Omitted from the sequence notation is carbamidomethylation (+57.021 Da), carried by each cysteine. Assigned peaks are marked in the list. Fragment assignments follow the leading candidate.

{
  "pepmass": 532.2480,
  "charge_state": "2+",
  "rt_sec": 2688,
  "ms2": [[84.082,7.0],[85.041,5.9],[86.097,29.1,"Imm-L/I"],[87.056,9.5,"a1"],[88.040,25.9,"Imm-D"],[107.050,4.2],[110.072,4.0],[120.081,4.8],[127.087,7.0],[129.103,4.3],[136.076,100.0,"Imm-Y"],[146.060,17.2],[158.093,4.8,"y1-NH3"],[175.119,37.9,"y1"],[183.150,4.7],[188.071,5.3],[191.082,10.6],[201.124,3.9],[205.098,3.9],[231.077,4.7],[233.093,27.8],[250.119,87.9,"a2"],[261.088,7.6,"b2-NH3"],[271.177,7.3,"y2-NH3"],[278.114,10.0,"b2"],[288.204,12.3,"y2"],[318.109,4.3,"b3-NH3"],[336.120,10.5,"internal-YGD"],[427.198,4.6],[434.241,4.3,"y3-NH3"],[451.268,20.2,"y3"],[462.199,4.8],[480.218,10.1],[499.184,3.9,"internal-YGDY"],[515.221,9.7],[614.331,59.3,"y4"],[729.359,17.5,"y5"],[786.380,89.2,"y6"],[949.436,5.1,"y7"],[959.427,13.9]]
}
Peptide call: NYGDYYIR
Certainty: confident, 99%
Formula: C49H66N12O15 | Monoisotopic mass: 1062.4771 Da | Error: +4.1 ppm | Bonds covered: 7 of 7 | Observed mass: 1062.481 Da | Order not shown by the fragments: none

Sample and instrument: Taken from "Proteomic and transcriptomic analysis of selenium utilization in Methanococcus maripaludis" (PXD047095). The analysed material came from Methanococcus maripaludis. Sample conditions: strain: JJ (DSM 2067); genome: CP026606; material: cells; medium: McSe medium. Protein digestion was performed with trypsin. The fragmentation method was HCD, and the measurements were made on Q Exactive.